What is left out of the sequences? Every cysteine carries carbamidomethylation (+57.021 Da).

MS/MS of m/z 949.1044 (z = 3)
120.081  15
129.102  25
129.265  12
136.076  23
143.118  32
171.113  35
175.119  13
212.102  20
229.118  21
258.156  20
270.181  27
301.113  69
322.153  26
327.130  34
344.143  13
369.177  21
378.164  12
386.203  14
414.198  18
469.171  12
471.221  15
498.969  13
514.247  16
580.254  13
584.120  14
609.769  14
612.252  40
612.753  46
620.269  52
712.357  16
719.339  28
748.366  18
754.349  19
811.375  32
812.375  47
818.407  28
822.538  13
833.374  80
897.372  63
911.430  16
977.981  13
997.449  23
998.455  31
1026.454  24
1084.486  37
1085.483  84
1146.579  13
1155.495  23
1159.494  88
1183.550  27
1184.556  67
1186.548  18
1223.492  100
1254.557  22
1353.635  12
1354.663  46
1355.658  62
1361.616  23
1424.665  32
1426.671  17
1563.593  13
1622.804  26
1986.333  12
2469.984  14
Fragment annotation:
175.119	y1
322.153	y2
897.372	y7
1223.492	y10
612.252	y10^2
171.113	b2
270.181	b3
514.247	b5
1146.579	b10
1424.665	b12
1622.804	b14
258.156	y2-64
833.374	y7-64
1159.494	y10-64
580.254	y10-64^2
143.118	a2
327.130	internal PND
344.143	internal VED
378.164	internal YDV
620.269	internal PPFYD
719.339	internal PPFYDV
120.081	F immonium
136.076	Y immonium
612.753	y10^2 isotope
Sequence: GIVEDYKPPFYDVVPNDPSFEDM[Oxidation]R
Match probability: 90%
Mods: oxidation on M23 | Formula: C129H185N29O42S | Precursor mass error: -1.4 ppm | Share of listed intensity explained: 45% | Cleavages seen: 9 of 23 | Protein's organism: Homo sapiens | Precursor neutral mass: 2844.291 Da | Peptide ends: one end was not made by the enzyme | Order taken from the database: G1-I2, E4-D5, Y6-F10, Y11-D12, P15-D17, P18-D22

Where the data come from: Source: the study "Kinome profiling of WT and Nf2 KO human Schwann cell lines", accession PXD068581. The biological material was derived from Homo sapiens. Sample details: strain: hTERT ipn02.3 2lambda Schwann cell line; material: cultured Schwann cells; genotype: NF2 knockout; clone: NF2 knockout clone 3; medium: DMEM with 10% fetal bovine serum; extract: multiplexed kinase inhibitor bead (MIB) enrichment. Enzymatic digestion was performed using trypsin. Acquisition: HCD on Q Exactive HF.